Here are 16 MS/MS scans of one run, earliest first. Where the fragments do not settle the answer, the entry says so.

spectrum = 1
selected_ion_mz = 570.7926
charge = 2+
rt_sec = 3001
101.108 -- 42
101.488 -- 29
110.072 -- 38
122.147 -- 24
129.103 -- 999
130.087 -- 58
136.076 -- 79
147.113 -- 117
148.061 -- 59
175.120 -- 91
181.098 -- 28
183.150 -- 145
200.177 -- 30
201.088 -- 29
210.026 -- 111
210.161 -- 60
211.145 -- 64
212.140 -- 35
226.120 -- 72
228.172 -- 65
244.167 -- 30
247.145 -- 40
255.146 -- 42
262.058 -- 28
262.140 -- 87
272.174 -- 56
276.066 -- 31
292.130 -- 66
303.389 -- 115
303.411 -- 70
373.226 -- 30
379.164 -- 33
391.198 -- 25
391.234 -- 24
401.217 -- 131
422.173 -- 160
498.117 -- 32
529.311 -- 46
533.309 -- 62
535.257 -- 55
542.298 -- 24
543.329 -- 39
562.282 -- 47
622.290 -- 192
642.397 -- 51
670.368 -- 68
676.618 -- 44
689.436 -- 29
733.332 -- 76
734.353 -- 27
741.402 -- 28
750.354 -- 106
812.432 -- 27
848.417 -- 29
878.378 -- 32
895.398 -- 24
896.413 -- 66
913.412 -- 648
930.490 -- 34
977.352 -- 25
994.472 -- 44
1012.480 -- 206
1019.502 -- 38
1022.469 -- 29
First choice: KVYQSLC[+57.0215]DK
ID confidence: 0.99
Calculated monoisotopic mass: 1139.5645 Da
Explained peaks: [(101.11, "a1"), (129.10, "y1-H2O"), (130.09, "y1-NH3"), (136.08, "Imm-Y"), (147.11, "y1"), (200.18, "a2"), (210.16, "b2-H2O"), (211.15, "b2-NH3"), (228.17, "b2"), (262.14, "y2"), (276.07, "int. C[+57.0215]D"), (292.13, "int. YQ"), (373.23, "b3-H2O"), (379.16, "int. YQS"), (391.20, "int. VYQ"), (391.23, "b3"), (422.17, "y3"), (535.26, "y4"), (562.28, "prec-NH3^2+"), (622.29, "y5"), (750.35, "y6"), (895.40, "y7-H2O"), (913.41, "y7"), (994.47, "b8"), (1012.48, "y8")]

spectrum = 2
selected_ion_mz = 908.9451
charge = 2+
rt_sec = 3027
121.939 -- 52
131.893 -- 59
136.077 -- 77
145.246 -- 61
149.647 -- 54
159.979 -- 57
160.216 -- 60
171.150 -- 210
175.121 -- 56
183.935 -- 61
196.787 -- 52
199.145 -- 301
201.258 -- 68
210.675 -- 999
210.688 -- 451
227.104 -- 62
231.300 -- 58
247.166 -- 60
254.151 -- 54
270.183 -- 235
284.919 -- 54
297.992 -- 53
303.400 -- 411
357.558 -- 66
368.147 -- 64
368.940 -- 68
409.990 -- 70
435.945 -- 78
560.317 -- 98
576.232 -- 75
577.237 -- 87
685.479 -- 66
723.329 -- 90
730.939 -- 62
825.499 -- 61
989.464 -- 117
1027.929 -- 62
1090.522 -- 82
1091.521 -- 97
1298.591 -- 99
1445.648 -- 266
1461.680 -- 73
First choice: VVATPEETNADEQKER as its M+1 isotope
ID confidence: 0.90
Calculated monoisotopic mass: 1814.8646 Da
Explained peaks: [(171.15, "a2"), (175.12, "y1"), (199.15, "b2"), (270.18, "b3"), (560.32, "y4"), (723.33, "y12^2+"), (989.46, "y8"), (1090.52, "y9"), (1091.52, "y9 isotope"), (1445.65, "y12")]

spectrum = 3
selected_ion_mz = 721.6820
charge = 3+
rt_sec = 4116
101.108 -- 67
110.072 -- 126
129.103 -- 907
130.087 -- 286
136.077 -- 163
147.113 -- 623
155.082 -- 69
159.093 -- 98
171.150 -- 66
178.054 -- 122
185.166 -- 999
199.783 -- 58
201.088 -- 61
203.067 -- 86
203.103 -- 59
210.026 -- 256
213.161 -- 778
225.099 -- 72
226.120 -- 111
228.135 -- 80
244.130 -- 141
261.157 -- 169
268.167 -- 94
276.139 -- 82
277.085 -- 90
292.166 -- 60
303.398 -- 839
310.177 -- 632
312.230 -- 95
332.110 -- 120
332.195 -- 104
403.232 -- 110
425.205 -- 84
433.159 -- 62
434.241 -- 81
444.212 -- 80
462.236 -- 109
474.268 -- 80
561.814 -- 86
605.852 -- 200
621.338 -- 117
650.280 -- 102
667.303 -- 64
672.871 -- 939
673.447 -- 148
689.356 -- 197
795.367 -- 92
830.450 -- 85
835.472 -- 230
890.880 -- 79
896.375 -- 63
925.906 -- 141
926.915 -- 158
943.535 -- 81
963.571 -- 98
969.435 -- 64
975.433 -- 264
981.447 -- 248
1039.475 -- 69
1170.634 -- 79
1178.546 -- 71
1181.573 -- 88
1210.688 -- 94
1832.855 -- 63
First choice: IVVADKESDSHWQQNDYK as its M+1 isotope
ID confidence: 0.90
Calculated monoisotopic mass: 2161.0076 Da
Explained peaks: [(101.11, "Imm-K"), (110.07, "Imm-H"), (129.10, "y1-H2O"), (130.09, "y1-NH3"), (136.08, "Imm-Y"), (147.11, "y1"), (159.09, "Imm-W"), (185.17, "a2"), (203.07, "int. SD"), (213.16, "b2"), (225.10, "int. SH"), (244.13, "int. DK"), (292.17, "y2-H2O"), (310.18, "y2"), (312.23, "b3"), (332.11, "int. ESD"), (425.21, "y3"), (444.21, "int. ADKE"), (650.28, "y5-NH3"), (667.30, "y5"), (795.37, "y6"), (925.91, "y15^2+"), (975.43, "y16^2+"), (981.45, "y7")]

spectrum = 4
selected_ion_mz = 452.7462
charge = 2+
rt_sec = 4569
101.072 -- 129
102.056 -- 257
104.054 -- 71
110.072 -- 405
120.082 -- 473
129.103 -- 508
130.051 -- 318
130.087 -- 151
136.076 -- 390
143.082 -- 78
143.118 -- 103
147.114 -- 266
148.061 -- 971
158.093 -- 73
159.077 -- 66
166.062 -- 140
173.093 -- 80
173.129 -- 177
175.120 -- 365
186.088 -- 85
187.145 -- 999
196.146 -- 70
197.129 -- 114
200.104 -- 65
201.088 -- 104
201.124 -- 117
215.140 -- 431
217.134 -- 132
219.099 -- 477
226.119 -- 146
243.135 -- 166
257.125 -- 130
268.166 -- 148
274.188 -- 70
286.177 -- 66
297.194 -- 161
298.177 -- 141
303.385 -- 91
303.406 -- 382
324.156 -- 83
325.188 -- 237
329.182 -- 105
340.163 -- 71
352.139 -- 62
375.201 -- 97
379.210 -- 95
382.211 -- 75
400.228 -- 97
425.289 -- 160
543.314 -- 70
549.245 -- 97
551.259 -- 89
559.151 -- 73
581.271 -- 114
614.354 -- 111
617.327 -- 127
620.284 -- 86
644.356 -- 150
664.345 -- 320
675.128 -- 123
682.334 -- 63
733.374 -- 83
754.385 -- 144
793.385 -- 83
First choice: TITINAAAE as its M+1 isotope
ID confidence: 0.99
Calculated monoisotopic mass: 902.4709 Da
Explained peaks: [(102.06, "Imm-E"), (130.05, "y1-H2O"), (148.06, "y1"), (187.15, "a2"), (197.13, "b2-H2O"), (201.09, "y2-H2O"), (215.14, "b2"), (219.10, "y2"), (257.13, "int. NAA"), (298.18, "b3-H2O"), (329.18, "int. TIN"), (543.31, "b5"), (614.35, "b6")]

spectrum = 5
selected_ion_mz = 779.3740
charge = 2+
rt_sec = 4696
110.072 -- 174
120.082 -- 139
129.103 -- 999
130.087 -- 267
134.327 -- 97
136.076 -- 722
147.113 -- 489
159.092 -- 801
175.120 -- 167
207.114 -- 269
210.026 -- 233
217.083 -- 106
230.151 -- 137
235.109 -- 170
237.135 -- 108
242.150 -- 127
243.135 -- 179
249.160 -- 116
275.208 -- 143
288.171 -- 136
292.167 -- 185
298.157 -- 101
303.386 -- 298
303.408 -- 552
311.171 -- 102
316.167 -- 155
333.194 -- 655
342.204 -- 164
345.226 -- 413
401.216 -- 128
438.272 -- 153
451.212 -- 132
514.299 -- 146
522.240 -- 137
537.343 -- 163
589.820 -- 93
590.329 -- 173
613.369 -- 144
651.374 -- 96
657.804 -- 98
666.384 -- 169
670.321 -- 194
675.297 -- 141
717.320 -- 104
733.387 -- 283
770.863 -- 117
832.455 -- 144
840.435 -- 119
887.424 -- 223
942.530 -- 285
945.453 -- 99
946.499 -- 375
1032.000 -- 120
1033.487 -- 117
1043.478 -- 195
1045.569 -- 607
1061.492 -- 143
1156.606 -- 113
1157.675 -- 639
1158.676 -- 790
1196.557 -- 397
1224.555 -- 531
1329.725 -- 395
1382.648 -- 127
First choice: MYRHEGISSYWK as its M+1 isotope
ID confidence: 0.99
Calculated monoisotopic mass: 1555.7242 Da
Explained peaks: [(110.07, "Imm-H"), (129.10, "y1-H2O"), (130.09, "y1-NH3"), (136.08, "Imm-Y"), (147.11, "y1"), (159.09, "Imm-W"), (316.17, "y2-NH3"), (333.19, "y2"), (451.21, "b3"), (522.24, "b9-H2O^2+"), (670.32, "y5"), (717.32, "b5"), (840.44, "y7"), (887.42, "b7"), (1033.49, "a9"), (1043.48, "b9-H2O"), (1061.49, "b9"), (1196.56, "a10"), (1224.56, "b10")]

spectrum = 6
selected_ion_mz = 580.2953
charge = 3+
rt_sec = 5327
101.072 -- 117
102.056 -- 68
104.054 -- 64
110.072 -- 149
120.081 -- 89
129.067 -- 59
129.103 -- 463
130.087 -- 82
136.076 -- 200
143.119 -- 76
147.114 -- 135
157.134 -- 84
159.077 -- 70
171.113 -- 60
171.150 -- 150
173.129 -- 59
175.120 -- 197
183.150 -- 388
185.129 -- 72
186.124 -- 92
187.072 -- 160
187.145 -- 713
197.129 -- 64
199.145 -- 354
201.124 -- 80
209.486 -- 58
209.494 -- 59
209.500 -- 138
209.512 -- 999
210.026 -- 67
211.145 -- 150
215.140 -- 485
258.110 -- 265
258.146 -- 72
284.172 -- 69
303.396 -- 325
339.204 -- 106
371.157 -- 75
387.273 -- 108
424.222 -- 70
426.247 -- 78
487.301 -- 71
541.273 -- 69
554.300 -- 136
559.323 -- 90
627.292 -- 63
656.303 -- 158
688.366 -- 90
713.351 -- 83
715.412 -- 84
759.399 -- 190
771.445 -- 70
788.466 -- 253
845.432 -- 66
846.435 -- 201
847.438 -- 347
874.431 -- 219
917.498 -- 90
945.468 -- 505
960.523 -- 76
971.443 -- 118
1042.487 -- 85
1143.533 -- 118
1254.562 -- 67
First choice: SGLPIQTASDLDDAAHK
ID confidence: 0.90
Calculated monoisotopic mass: 1737.8533 Da
Explained peaks: [(101.07, "Imm-Q"), (110.07, "Imm-H"), (129.10, "y1-H2O"), (130.09, "y1-NH3"), (147.11, "y1"), (258.15, "b3"), (284.17, "y2"), (426.25, "y4"), (541.27, "y5"), (627.29, "y12-H2O^2+"), (656.30, "y6"), (971.44, "y9"), (1042.49, "y10"), (1143.53, "y11"), (1254.56, "y12-NH3")]

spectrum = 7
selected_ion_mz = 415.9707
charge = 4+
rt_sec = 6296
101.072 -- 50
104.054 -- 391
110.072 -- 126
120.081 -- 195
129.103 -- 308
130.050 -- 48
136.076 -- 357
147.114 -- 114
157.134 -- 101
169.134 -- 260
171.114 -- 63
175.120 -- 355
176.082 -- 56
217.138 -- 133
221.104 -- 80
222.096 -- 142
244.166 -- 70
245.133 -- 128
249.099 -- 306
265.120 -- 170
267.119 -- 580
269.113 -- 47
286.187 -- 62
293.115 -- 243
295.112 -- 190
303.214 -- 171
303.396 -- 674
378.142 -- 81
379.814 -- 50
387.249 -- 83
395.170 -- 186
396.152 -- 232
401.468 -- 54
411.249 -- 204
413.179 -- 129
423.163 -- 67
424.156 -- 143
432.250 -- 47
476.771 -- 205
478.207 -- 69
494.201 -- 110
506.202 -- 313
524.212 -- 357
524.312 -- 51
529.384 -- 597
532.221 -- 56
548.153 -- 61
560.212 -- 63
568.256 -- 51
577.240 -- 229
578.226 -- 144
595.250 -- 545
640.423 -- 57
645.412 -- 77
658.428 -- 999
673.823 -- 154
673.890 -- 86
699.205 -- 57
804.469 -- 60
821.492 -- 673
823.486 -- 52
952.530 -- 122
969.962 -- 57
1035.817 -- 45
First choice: EHEQALMYEILKR as its M+1 isotope
ID confidence: 0.99
Calculated monoisotopic mass: 1658.8450 Da
Explained peaks: [(101.07, "Imm-Q"), (104.05, "Imm-M"), (110.07, "Imm-H"), (136.08, "Imm-Y"), (175.12, "y1"), (217.14, "int. LM-CO"), (245.13, "int. LM"), (249.10, "b2-H2O"), (265.12, "int. YE-CO"), (267.12, "int. MY-CO"), (286.19, "y2-NH3"), (293.12, "int. YE"), (295.11, "int. MY"), (303.21, "y2"), (378.14, "b3-H2O"), (395.17, "int. HEQ"), (396.15, "b3"), (411.25, "y6^2+"), (424.16, "int. MYE"), (476.77, "y7^2+"), (506.20, "b4-H2O"), (524.21, "b4"), (524.31, "y8-H2O^2+"), (529.38, "y4"), (577.24, "b5-H2O"), (578.23, "b5-NH3"), (595.25, "b5"), (640.42, "y5-H2O"), (658.43, "y5"), (804.47, "y6-NH3"), (821.49, "y6"), (952.53, "y7")]

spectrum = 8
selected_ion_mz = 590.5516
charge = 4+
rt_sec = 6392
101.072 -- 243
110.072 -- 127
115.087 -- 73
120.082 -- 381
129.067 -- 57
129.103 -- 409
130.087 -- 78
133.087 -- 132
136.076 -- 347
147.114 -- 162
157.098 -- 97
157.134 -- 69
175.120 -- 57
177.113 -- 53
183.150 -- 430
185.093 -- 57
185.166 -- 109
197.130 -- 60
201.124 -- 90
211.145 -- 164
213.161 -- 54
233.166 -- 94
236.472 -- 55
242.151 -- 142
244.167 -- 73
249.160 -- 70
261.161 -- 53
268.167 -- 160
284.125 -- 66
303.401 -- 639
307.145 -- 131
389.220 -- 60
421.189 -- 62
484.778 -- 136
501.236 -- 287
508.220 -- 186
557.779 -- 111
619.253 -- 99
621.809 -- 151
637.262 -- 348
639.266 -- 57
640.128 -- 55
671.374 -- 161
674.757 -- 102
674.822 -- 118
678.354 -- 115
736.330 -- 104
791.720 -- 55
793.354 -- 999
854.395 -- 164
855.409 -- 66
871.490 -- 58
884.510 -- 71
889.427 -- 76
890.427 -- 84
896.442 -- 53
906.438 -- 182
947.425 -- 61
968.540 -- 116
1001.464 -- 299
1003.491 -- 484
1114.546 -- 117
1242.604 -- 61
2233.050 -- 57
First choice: SKMNHNAAFIQLPIGVESNC[+57.0215]K as its M+1 isotope
ID confidence: 0.99
Calculated monoisotopic mass: 2357.1620 Da
Explained peaks: [(101.07, "Imm-Q"), (110.07, "Imm-H"), (120.08, "Imm-F"), (129.10, "y1-H2O"), (130.09, "y1-NH3"), (147.11, "y1"), (157.10, "int. GV"), (183.15, "int. LP-CO"), (211.15, "int. LP"), (233.17, "int. FI-CO"), (242.15, "int. IQ"), (261.16, "int. FI"), (268.17, "int. PIG"), (307.15, "y2"), (389.22, "int. FIQ"), (421.19, "y3"), (501.24, "b9^2+"), (508.22, "y4"), (557.78, "b10^2+"), (619.25, "y5-H2O"), (621.81, "b11^2+"), (637.26, "y5"), (678.35, "b12^2+"), (736.33, "y6"), (793.35, "y7"), (854.40, "b8"), (906.44, "y8"), (1001.46, "b9"), (1003.49, "y9"), (1114.55, "b10"), (1242.60, "b11")]

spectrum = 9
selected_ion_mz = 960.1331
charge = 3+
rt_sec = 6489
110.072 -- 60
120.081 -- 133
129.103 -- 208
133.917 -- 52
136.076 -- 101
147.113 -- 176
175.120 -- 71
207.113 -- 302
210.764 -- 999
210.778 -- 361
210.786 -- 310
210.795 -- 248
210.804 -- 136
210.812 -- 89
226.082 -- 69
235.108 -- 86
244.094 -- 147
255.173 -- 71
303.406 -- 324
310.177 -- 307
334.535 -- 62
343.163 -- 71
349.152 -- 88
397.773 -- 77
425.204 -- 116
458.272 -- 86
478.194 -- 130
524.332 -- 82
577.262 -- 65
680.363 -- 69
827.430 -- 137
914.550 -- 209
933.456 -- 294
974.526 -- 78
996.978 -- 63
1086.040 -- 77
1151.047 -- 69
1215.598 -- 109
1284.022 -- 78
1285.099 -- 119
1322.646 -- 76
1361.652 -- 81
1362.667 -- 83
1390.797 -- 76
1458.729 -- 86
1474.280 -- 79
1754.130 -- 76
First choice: SFNEVMAETRPGQSEHHLFAAIDYK as its M+1 isotope
ID confidence: 0.85
Also possible: something else (0.15)
Calculated monoisotopic mass: 2876.3552 Da
Explained peaks: [(110.07, "Imm-H"), (120.08, "Imm-F"), (129.10, "y1-H2O"), (136.08, "Imm-Y"), (147.11, "y1"), (207.11, "a2"), (235.11, "b2"), (310.18, "y2"), (343.16, "int. NEV"), (349.15, "b3"), (425.20, "y3"), (478.19, "b4"), (577.26, "b5"), (680.36, "y6"), (827.43, "y7")]

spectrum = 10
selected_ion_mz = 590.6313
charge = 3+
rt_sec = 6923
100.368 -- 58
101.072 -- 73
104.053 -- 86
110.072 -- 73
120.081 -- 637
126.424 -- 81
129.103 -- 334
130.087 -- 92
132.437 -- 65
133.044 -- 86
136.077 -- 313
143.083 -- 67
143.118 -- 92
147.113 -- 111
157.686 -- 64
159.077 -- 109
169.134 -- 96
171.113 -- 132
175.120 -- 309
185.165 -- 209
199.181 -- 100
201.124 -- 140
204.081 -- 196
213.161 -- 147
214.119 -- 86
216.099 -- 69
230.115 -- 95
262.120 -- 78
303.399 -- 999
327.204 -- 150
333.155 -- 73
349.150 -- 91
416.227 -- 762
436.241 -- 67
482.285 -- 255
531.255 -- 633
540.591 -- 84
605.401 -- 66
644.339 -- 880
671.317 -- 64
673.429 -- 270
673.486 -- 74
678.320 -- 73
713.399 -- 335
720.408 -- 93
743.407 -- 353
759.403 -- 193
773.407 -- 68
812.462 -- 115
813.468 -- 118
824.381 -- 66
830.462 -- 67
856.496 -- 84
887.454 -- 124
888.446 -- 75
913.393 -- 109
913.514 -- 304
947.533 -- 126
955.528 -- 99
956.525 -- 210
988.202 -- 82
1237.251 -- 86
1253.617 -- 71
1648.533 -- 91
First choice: YGQFC[+57.0215]TVGLVIDSGPR as its M+1 isotope
ID confidence: 0.99
Calculated monoisotopic mass: 1767.8614 Da
Explained peaks: [(101.07, "Imm-Q"), (120.08, "Imm-F"), (133.04, "Imm-C(cam)"), (136.08, "Imm-Y"), (175.12, "y1"), (333.16, "int. GQF"), (349.15, "b3"), (416.23, "y4"), (531.26, "y5"), (644.34, "y6"), (743.41, "y7"), (856.50, "y8"), (913.39, "b8"), (913.51, "y9")]

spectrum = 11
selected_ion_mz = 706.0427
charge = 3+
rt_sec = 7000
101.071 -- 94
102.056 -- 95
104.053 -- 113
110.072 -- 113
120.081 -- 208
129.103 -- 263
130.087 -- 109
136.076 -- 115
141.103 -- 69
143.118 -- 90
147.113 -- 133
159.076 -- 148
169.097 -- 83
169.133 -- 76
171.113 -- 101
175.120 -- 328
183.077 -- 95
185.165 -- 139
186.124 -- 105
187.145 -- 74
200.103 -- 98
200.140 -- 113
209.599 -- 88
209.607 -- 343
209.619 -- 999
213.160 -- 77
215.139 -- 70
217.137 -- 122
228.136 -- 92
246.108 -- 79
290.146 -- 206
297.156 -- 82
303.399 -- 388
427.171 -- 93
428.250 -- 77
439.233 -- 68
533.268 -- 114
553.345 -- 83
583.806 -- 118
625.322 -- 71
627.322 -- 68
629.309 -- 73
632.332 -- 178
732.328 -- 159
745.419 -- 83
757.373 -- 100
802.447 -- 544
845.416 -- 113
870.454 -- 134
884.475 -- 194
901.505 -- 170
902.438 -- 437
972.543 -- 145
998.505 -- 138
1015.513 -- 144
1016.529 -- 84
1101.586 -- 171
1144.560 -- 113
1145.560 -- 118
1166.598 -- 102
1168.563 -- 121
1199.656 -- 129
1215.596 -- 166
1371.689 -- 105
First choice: [+27.9949]-RPYTEGLGLEAVGIVKDDR
ID confidence: 0.50
Also possible: RPYT[+27.9949]EGLGLEAVGIVKDDR (0.05); something else (0.45)
Explained peaks under the best match: [(102.06, "Imm-E"), (136.08, "Imm-Y"), (175.12, "y1"), (228.14, "int. GLG"), (290.15, "y2"), (533.27, "y4"), (632.33, "y5"), (732.33, "b6"), (745.42, "y6"), (802.45, "y7"), (845.42, "b7"), (884.48, "y8-NH3"), (901.51, "y8"), (902.44, "b8"), (972.54, "y9"), (998.51, "b9-NH3"), (1015.51, "b9"), (1101.59, "y10"), (1144.56, "b10"), (1145.56, "b10 isotope"), (1215.60, "b11"), (1371.69, "b13")]

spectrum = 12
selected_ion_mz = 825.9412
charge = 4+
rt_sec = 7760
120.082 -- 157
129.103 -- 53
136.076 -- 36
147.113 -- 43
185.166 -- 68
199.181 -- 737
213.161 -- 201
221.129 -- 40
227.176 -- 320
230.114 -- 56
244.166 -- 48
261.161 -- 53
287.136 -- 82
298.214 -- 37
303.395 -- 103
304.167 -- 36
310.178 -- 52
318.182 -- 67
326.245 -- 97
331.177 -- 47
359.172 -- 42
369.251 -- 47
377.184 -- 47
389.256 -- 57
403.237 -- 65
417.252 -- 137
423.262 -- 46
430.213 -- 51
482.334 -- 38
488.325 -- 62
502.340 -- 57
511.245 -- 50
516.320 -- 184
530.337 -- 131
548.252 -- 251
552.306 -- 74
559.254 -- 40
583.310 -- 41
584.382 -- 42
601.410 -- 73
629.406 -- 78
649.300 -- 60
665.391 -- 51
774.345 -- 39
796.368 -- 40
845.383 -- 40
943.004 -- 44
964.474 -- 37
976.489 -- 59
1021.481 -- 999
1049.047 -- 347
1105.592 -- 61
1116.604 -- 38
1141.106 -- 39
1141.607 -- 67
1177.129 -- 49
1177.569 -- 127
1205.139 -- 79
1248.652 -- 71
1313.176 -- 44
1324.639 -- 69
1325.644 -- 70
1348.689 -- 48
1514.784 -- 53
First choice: LIAGTFAESGAAIPDEKLHNFSNHLIELYK as its M+2 isotope
ID confidence: 0.99
Calculated monoisotopic mass: 3297.7034 Da
Explained peaks: [(120.08, "Imm-F"), (129.10, "y1-H2O"), (136.08, "Imm-Y"), (147.11, "y1"), (199.18, "a2"), (227.18, "b2"), (230.11, "int. AGT"), (287.14, "int. SGAA"), (298.21, "b3"), (310.18, "y2"), (377.18, "int. AGTF"), (423.26, "y3"), (552.31, "y4"), (583.31, "int. PDEKL"), (665.39, "y5"), (943.00, "y15^2+"), (1049.05, "y17^2+"), (1105.59, "y18^2+"), (1116.60, "y9"), (1141.11, "y19^2+"), (1141.61, "y19^2+ isotope"), (1205.14, "y21^2+"), (1248.65, "y22^2+"), (1313.18, "y23^2+"), (1348.69, "y24^2+"), (1514.78, "y12")]

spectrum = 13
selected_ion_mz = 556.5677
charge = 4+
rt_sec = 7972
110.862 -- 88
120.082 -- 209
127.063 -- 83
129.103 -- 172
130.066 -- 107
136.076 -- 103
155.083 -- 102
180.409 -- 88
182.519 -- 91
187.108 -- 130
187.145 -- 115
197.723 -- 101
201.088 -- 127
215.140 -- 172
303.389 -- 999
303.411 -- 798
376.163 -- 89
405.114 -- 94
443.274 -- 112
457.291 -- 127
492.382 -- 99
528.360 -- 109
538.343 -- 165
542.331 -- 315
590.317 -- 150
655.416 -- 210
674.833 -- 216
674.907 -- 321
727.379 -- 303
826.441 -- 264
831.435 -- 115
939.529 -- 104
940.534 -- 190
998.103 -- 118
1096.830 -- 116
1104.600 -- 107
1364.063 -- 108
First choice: KAQTLLAEDVTLLVHGESGLK as its M+1 isotope
ID confidence: 0.90
Calculated monoisotopic mass: 2221.2318 Da
Explained peaks: [(129.10, "y1-H2O"), (542.33, "b5"), (590.32, "y6"), (655.42, "b6"), (727.38, "y7"), (826.44, "y8"), (939.53, "y9"), (940.53, "y9 isotope")]

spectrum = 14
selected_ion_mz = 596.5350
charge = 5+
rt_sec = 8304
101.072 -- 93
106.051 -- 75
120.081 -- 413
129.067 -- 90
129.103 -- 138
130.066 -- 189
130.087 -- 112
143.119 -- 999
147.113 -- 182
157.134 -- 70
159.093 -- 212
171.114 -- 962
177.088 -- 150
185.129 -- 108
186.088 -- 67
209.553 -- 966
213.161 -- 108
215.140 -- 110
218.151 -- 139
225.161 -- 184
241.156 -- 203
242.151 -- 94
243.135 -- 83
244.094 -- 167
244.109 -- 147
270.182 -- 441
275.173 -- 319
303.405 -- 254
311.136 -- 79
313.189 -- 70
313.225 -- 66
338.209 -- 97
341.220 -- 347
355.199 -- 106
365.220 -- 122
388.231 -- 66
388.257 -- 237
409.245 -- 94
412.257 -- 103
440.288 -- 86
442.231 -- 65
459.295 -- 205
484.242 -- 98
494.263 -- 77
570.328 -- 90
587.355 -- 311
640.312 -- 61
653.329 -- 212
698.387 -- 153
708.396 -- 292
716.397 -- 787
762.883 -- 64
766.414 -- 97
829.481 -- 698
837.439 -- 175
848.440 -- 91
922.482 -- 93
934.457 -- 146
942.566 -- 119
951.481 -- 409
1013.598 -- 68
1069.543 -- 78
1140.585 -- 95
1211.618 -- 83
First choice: AVVAVAGQGAAASNHKEALAFAILEQALGAK as its M+2 isotope
ID confidence: 0.85
Also possible: something else (0.15)
Calculated monoisotopic mass: 2975.6193 Da
Explained peaks: [(101.07, "Imm-Q"), (120.08, "Imm-F"), (129.07, "int. AG"), (129.10, "y1-H2O"), (130.09, "y1-NH3"), (143.12, "a2"), (147.11, "y1"), (157.13, "int. AL-CO"), (171.11, "b2"), (185.13, "int. AL"), (186.09, "int. GQ"), (215.14, "int. LE-CO"), (218.15, "y2"), (242.15, "int. AVA"), (243.14, "int. LE"), (270.18, "b3"), (275.17, "y3"), (313.19, "int. QAL"), (313.23, "a4"), (341.22, "b4"), (388.26, "y4"), (440.29, "b5"), (442.23, "int. LEQA"), (459.30, "y5"), (570.33, "y6-NH3"), (587.36, "y6"), (698.39, "y7-H2O"), (716.40, "y7"), (829.48, "y8"), (942.57, "y9"), (1013.60, "y10")]

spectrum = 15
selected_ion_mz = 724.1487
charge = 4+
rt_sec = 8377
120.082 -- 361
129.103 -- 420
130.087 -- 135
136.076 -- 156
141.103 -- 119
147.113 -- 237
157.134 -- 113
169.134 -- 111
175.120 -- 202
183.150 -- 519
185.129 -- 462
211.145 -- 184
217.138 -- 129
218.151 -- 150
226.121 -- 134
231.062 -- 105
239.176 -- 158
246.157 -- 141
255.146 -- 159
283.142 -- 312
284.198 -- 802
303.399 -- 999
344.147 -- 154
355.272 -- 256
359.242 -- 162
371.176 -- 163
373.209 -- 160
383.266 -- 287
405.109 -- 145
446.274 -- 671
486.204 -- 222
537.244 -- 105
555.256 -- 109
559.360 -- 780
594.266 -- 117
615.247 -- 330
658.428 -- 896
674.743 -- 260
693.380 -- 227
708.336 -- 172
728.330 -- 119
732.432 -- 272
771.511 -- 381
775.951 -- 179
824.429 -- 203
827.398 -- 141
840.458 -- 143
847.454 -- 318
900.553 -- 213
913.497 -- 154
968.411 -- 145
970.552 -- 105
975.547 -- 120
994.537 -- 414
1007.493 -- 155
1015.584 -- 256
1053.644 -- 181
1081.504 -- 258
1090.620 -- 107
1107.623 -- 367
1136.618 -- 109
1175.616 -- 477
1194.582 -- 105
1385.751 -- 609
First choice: LAVVPQGGNTGLVGGSVPIC[+57.0215]DEIVLSLAR as its M+2 isotope
ID confidence: 0.90
Also possible: LAVVPQGGN[+0.9840]TGLVGGSVPIC[+57.0215]DEIVLSLAR as its M+1 isotope (0.05)
Calculated monoisotopic mass: 2890.5586 Da
Explained peaks under the best match: [(157.13, "a2"), (175.12, "y1"), (183.15, "int. PI-CO"), (185.13, "b2"), (211.15, "int. PI"), (226.12, "int. PQ"), (246.16, "y2"), (283.14, "int. PQG"), (284.20, "b3"), (355.27, "a4"), (359.24, "y3"), (371.18, "int. PIC[+57.0215]"), (383.27, "b4"), (405.11, "int. C[+57.0215]DE"), (446.27, "y4"), (486.20, "int. PIC[+57.0215]D"), (555.26, "int. PQGGNT"), (559.36, "y5"), (615.25, "int. PIC[+57.0215]DE"), (658.43, "y6"), (693.38, "y12^2+"), (728.33, "int. PIC[+57.0215]DEI"), (771.51, "y7"), (900.55, "y8"), (994.54, "b11"), (1015.58, "y9"), (1107.62, "b12"), (1175.62, "y10"), (1385.75, "y12")]

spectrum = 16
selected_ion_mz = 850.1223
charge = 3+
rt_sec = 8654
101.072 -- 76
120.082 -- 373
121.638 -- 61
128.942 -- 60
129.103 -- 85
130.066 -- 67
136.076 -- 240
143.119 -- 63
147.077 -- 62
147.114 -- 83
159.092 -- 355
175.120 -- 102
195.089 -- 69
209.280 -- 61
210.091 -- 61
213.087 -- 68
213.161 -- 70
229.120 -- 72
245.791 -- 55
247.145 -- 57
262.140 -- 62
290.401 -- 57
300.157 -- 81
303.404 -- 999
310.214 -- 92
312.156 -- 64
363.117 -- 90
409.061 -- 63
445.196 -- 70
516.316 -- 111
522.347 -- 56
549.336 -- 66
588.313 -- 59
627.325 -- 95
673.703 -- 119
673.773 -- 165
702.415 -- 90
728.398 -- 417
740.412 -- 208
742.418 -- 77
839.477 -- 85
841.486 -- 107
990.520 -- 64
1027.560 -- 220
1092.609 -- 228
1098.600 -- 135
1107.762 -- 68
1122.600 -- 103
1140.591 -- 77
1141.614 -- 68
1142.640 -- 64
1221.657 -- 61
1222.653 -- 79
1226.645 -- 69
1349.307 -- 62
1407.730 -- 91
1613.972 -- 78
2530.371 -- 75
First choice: HGITAFIVETAWEGFSVAQKLDK as its M+1 isotope
ID confidence: 0.90
Calculated monoisotopic mass: 2546.3169 Da
Explained peaks: [(101.07, "Imm-Q"), (120.08, "Imm-F"), (129.10, "y1-H2O"), (147.11, "y1"), (159.09, "Imm-W"), (195.09, "b2"), (262.14, "y2"), (627.33, "b6"), (702.42, "y6"), (740.41, "b7"), (839.48, "b8"), (1092.61, "y10"), (1122.60, "b11-H2O"), (1140.59, "b11"), (1221.66, "y11"), (1222.65, "y11 isotope"), (1407.73, "y12")]

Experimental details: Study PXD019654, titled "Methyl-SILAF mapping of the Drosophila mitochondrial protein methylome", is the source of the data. In terms of species, the sample is from Drosophila melanogaster. Enzymatic digestion was performed using trypsin. Peptides were fragmented with HCD.